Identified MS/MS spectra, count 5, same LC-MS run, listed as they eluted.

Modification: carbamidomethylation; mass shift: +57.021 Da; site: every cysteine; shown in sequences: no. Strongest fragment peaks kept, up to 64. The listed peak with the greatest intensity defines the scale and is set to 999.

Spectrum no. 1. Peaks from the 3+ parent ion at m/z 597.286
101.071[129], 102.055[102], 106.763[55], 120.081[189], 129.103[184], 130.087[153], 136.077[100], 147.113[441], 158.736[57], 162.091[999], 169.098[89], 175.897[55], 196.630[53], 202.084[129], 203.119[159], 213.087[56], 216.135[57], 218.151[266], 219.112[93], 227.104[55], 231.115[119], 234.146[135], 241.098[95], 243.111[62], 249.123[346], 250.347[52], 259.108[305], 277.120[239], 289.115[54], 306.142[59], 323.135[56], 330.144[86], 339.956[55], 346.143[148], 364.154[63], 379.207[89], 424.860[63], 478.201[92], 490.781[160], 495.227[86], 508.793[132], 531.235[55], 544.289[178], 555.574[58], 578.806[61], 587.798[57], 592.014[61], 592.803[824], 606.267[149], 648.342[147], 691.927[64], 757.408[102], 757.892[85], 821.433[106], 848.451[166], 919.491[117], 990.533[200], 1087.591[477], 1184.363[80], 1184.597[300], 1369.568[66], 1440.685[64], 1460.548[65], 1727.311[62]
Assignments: {"147.113": "y1+", "218.151": "y2+", "544.289": "y11++", "1184.597": "y12+", "592.803": "y12++", "277.120": "b2+", "364.154": "b3+", "478.201": "b4+", "606.267": "b5+", "129.103": "y1-H2O+", "130.087": "y1-NH3+", "259.108": "b2-H2O+", "346.143": "b3-H2O+", "1440.685": "b14-NH3+", "162.091": "a1+", "249.123": "a2+", "169.098": "internal PA", "202.084": "internal SN", "243.111": "internal NQ", "289.115": "internal SSN", "330.144": "internal SNQ", "101.071": "Imm-Q", "120.081": "Imm-F"}
ID: (ac)-FSSNQPPAAGSSRQDAK 0.90
Calculated monoisotopic mass: 1788.8391 Da
From protein: Inverted formin-2 (INF2, Q27J81)
Protein positions: 1116-1132

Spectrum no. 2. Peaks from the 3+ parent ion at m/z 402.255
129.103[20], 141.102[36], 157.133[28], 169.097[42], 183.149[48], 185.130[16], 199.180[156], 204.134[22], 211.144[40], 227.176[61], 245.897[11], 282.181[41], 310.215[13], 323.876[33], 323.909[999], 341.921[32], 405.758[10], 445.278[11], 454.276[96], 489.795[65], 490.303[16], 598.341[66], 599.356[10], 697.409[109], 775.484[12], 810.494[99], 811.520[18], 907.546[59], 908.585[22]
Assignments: {"204.134": "y2+", "598.341": "y5+", "697.409": "y6+", "810.494": "y7+", "907.546": "y8+", "454.276": "y8++", "489.795": "y9++", "227.176": "b2+", "129.103": "y1-H2O+", "199.180": "a2+", "282.181": "internal IAP", "310.215": "internal PLV"}
ID: IIAPLVTRHGK 0.99
Calculated monoisotopic mass: 1203.7452 Da
From protein: Procollagen-lysine,2-oxoglutarate 5-dioxygenase 2 (PLOD2, O00469)
Protein positions: 413-423

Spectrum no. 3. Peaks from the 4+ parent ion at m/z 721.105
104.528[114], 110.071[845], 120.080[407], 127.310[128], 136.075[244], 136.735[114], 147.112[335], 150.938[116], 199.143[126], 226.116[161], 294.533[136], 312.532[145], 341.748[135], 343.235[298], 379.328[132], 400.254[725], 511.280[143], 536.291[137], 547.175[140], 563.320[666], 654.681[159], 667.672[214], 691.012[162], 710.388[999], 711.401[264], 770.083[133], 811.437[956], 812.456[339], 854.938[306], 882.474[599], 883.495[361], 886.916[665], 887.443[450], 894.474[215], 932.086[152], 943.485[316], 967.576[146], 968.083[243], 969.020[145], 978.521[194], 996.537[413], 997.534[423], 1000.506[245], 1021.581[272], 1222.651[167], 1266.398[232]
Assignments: {"147.112": "y1+", "343.235": "y3+", "400.254": "y4+", "563.320": "y5+", "710.388": "y6+", "811.437": "y7+", "882.474": "y8+", "511.280": "b9++", "886.916": "b16++", "110.071": "Imm-H", "120.080": "Imm-F", "136.075": "Imm-Y"}
ID: HSGRQLTLQHHM(ox)GSADLNATFYGPVK 0.90
Calculated monoisotopic mass: 2880.4089 Da
From protein: Cullin-3 (CUL3, Q13618)
Protein positions: 543-568

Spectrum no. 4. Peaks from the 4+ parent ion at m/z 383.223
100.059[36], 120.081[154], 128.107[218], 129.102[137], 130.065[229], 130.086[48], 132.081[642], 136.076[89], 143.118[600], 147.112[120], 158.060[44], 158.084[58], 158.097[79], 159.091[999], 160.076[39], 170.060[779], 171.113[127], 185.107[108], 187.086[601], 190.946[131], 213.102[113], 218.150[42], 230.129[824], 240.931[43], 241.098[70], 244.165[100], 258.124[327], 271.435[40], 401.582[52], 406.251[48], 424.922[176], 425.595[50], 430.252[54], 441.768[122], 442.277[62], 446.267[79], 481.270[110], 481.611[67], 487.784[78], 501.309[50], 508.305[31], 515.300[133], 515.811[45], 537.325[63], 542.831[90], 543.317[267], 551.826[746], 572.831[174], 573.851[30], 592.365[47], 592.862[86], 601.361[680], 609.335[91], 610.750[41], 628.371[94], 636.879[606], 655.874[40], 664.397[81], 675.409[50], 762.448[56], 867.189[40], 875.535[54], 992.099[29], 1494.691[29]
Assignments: {"147.112": "y1+", "244.165": "y2+", "551.826": "y9++", "601.361": "y10++", "636.879": "y11++", "424.922": "y11+++", "258.124": "b2+", "129.102": "y1-H2O+", "130.086": "y1-NH3+", "543.317": "y9-NH3++", "628.371": "y11-NH3++", "230.129": "a2+", "143.118": "internal AV-CO", "171.113": "internal AV", "120.081": "Imm-F", "159.091": "Imm-W"}
ID: AWAVARLSQRFPK 0.90
Calculated monoisotopic mass: 1528.8627 Da
From protein: Albumin (ALB, P02768)
Protein positions: 237-249

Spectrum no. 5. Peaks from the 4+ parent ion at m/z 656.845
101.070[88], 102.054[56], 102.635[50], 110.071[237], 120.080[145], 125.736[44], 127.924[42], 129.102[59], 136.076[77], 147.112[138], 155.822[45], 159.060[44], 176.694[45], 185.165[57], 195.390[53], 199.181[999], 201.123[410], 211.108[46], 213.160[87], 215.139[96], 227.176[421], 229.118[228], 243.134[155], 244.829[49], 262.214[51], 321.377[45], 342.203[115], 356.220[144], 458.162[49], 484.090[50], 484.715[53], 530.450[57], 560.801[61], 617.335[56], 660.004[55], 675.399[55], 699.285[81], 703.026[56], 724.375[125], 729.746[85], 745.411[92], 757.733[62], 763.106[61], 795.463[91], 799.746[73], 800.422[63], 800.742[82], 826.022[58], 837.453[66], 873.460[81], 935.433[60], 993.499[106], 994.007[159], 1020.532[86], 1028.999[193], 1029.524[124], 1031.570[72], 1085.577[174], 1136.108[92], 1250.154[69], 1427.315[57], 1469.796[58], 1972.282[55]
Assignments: {"147.112": "y1+", "617.335": "y5+", "745.411": "y6+", "873.460": "y7+", "1020.532": "y8+", "993.499": "y16++", "1028.999": "y17++", "227.176": "b2+", "356.220": "b3+", "129.102": "y1-H2O+", "199.181": "a2+", "342.203": "internal LEV", "101.070": "Imm-Q", "102.054": "Imm-E", "110.071": "Imm-H", "120.080": "Imm-F", "994.007": "y16++ iso1"}
ID: LLEVLADLDRAHEEFQQQERGK 0.90
Calculated monoisotopic mass: 2623.3354 Da
From protein: RasGAP-activating-like protein 1 (RASAL1, O95294)
Protein positions: 775-796

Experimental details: Biological source: Homo sapiens. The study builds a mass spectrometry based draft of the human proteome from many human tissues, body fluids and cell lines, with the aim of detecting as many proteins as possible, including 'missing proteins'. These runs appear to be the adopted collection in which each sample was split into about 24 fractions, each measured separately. Protein digestion was performed with trypsin. Peptide fragmentation: HCD.